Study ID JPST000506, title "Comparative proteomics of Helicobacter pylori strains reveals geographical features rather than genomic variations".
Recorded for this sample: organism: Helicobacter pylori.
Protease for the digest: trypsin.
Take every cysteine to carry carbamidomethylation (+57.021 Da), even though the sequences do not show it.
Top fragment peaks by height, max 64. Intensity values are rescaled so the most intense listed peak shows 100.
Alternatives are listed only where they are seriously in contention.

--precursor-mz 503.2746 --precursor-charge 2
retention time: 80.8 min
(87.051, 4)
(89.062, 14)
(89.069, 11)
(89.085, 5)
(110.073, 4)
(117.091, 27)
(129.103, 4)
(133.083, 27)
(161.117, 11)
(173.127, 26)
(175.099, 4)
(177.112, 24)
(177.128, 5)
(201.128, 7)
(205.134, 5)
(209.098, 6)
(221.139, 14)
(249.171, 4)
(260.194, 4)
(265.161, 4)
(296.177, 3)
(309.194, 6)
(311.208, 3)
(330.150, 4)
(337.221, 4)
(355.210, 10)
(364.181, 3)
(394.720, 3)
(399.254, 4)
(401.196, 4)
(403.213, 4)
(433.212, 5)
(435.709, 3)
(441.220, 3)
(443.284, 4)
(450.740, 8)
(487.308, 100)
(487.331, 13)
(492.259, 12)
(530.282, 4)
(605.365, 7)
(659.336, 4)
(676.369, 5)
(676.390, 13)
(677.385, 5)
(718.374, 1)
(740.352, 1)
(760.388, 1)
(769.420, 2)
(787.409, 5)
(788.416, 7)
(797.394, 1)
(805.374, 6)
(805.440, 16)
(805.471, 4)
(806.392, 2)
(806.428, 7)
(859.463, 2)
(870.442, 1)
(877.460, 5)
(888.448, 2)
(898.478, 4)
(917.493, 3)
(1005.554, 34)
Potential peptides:
#1 SLEALHHAK | 99%
Modifications: none
Calculated monoisotopic mass: 1004.5403 Da
Mass error: -5.6 ppm
Matched intensity: 25%
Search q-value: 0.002
Protein's organism: Helicobacter pylori
Order taken from the database: S1-L2, A8-K9
Peak labels:
110.073,Imm-H
129.103,y1-H2O
173.127,a2
355.210,y3
401.196,b4
403.213,y7^2+
492.259,y4
676.390,y6
787.409,y7-H2O
788.416,b7
805.440,y7
1005.554,precursor